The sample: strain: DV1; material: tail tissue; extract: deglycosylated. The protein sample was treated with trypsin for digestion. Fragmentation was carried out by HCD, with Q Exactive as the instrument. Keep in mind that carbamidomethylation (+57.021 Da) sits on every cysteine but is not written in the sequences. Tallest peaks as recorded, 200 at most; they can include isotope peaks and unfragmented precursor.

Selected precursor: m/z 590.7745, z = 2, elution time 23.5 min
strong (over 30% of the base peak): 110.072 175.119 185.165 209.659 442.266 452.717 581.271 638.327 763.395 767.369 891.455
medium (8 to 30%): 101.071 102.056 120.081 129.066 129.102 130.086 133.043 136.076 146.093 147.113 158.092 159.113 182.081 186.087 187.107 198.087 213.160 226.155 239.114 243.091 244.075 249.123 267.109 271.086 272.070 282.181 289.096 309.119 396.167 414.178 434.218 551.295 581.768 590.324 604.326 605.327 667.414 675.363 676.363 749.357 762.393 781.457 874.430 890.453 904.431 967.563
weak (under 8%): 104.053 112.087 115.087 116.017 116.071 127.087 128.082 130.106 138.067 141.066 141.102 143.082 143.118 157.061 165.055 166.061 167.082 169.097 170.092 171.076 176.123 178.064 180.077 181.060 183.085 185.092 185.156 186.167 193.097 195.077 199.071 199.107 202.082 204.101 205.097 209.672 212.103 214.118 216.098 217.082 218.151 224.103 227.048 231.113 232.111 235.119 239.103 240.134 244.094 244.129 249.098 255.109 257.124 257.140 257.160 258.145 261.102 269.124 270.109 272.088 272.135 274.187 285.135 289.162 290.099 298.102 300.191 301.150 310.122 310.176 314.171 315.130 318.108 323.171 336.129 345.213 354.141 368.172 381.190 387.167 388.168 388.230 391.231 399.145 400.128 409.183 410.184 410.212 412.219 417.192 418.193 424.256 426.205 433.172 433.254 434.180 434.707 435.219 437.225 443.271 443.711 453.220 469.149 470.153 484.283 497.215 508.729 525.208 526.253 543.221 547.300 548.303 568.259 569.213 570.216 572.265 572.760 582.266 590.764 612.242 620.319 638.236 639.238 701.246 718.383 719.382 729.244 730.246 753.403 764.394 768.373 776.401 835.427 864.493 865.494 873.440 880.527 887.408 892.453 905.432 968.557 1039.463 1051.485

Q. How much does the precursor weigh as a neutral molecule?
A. Multiplying (m/z − 1.00728) by 2 gives a neutral mass of 1179.534 Da.

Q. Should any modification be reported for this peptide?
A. No, none.

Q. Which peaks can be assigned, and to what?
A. y1 = 175.12; y2 = 289.16; y3 = 388.23; y4 = 551.30; y5 = 638.33; y6 = 767.37; y7 = 904.43; y7^2 = 452.72; y8^2 = 526.25; b3 = 414.18; b4 = 543.22; y1-NH3 = 158.09; y2-NH3 = 272.14; y5-H2O = 620.32; y6-H2O = 749.36; y7-NH3 = 887.41; y7-H2O^2 = 443.71; b3-H2O = 396.17; b4-H2O = 525.21; b5-H2O = 612.24; a1 = 102.06; a2 = 249.12; internal HES-H2O = 336.13; internal HES = 354.14; imm H = 110.07; imm R-NH3 = 112.09; imm F = 120.08; imm Y = 136.08; y1 isotope = 176.12; y7^2 isotope = 453.22; y6 isotope = 768.37; y7 isotope = 905.43

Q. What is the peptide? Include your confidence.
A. {"EFHESYVNR": 0.99}

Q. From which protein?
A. alanine transaminase (A0A1I8HB54), residues 954 to 962; the same sequence is also encoded elsewhere (other genes: 4).

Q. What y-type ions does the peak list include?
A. y1, y2, y3, y4, y5, y6, y7 and y8.

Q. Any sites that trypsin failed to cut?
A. None were missed.